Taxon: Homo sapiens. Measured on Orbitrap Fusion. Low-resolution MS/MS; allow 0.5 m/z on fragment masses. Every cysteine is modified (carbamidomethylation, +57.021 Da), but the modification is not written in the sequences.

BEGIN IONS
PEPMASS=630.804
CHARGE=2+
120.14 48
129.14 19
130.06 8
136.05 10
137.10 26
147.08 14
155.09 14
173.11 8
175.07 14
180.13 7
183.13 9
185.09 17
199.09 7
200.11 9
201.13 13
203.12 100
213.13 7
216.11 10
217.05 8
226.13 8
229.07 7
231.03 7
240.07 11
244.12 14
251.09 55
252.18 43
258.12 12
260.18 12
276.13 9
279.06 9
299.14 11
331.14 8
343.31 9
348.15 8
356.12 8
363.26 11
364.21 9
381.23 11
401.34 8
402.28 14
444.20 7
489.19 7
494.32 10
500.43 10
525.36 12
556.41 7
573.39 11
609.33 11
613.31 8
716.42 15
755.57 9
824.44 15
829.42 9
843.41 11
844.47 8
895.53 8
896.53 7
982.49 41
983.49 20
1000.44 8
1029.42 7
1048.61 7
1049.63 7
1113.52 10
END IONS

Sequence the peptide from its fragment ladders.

The precursor ion (m/z 630.804, charge 2+) has a neutral mass of 1259.593 Da.

Reading from the C-terminal end, the y series starts at water plus a proton (19.018):
y ion 155.09: +136.07 = residues left unassigned
y ion 252.18: +97.09 = P
y ion 381.23: +129.05 = E
y ion 494.32: +113.09 = L/I
y ion 609.33: +115.01 = D
y ion 824.44: +215.11 = a gap, perhaps K/Q + S, or N + T
y ion 895.53: +71.09 = A
y ion 982.49: +86.96 = S
y ion 1113.52: +131.03 = M
Spacing between the final y ion and MH+: 147.08 = F

Combined: FMSA[215.11]DLEP[136.07]. These steps give only the mass of each gap. Mass does not tell L from I, so L stands for either.

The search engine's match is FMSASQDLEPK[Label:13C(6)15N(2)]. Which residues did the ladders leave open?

215.11: SQ, 215.091 by calculation
136.07: K[Label:13C(6)15N(2)], 136.109 by calculation
The whole peptide comes to 1259.595 Da, against 1259.593 measured.

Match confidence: 99%
Peak assignments:
- y1-H2O, 137.10
- y1, 155.09
- a2, 251.09
- y2, 252.18
- b2, 279.06
- b3-H2O, 348.15
- y3-H2O, 363.26
- y3, 381.23
- y4, 494.32
- y5, 609.33
- y7, 824.44
- y8, 895.53
- y9, 982.49
- y9 isotope, 983.49
- y10, 1113.52